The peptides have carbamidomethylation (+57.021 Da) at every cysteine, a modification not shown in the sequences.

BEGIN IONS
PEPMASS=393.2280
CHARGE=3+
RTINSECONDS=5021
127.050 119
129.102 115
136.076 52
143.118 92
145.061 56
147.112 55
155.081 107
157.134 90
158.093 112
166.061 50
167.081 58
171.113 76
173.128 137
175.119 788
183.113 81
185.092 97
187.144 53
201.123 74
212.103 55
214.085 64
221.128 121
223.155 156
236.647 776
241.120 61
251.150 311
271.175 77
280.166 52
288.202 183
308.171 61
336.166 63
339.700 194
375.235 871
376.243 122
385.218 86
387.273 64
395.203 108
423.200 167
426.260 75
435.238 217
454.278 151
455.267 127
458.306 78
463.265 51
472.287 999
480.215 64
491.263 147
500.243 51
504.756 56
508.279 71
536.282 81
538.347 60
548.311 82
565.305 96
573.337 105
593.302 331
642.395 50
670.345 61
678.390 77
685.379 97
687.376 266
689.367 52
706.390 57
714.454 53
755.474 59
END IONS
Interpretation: GDLHLGLPSIR 0.99
Modifications: none; Precursor error: +0.6 ppm; Share of listed intensity explained: 66%; Protein's organism: Cupriavidus metallidurans; Order taken from the database: G1-H4
Ions assigned:
internal LG-CO 143.118
a(2) 145.061
y(1)-NH3 158.093
internal PS-H2O 167.081
internal LG 171.113
internal SI-CO 173.128
y(1) 175.119
internal SI-H2O 183.113
internal PS 185.092
internal SI 201.123
b(4)^2 212.103
internal LH-CO 223.155
y(4)^2 236.647
internal LH 251.150
y(2)-NH3 271.175
y(2) 288.202
internal HLG 308.171
y(3) 375.235
a(4) 395.203
b(4) 423.200
y(4)-H2O 454.278
y(4) 472.287
b(5) 536.282
a(6) 565.305
b(6) 593.302
y(6) 642.395
a(7) 678.390
b(7) 706.390
y(7) 755.474

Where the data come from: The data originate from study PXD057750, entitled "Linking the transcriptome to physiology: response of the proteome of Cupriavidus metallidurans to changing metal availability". Sampled organism(s): Cupriavidus metallidurans CH34. Conditions of this sample: medium: Tris-buffered mineral salt medium with sodium gluconate. Proteins were proteolysed with trypsin. Acquisition details: instrument Orbitrap Exploris 480, fragmentation HCD.